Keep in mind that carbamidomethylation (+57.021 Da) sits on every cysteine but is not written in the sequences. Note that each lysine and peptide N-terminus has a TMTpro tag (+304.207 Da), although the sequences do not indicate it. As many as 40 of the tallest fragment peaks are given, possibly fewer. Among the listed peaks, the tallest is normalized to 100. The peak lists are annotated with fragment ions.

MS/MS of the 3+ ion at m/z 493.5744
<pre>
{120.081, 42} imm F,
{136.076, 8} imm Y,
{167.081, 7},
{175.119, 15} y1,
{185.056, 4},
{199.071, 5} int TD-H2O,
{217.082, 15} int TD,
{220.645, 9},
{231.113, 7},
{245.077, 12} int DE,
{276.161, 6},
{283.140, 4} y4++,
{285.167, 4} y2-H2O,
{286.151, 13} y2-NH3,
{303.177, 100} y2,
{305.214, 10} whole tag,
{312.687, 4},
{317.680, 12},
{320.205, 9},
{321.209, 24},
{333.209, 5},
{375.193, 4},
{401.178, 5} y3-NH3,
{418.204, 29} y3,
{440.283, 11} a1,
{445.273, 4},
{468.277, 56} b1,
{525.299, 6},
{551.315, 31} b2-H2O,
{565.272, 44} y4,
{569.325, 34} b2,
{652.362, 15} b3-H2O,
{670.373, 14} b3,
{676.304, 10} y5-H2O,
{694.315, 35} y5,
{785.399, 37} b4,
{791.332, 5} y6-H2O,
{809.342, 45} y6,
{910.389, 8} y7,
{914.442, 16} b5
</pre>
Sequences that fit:
1. YTTDEFDQR (prob. 0.99)
Chemical formula: C58[13C]7H96N14[15N]2O23 | Explained intensity: 86% | Bond coverage: 8 of 8 | Precursor neutral mass: 1477.701 Da

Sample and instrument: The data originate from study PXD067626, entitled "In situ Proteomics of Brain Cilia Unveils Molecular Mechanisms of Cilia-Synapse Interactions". The sample comes from Mus musculus. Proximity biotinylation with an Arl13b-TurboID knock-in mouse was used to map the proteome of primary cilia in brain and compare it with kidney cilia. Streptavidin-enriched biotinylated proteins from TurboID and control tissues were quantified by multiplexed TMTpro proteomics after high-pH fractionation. The peptides come from proteins digested with trypsin. Note that fragmentation was by HCD.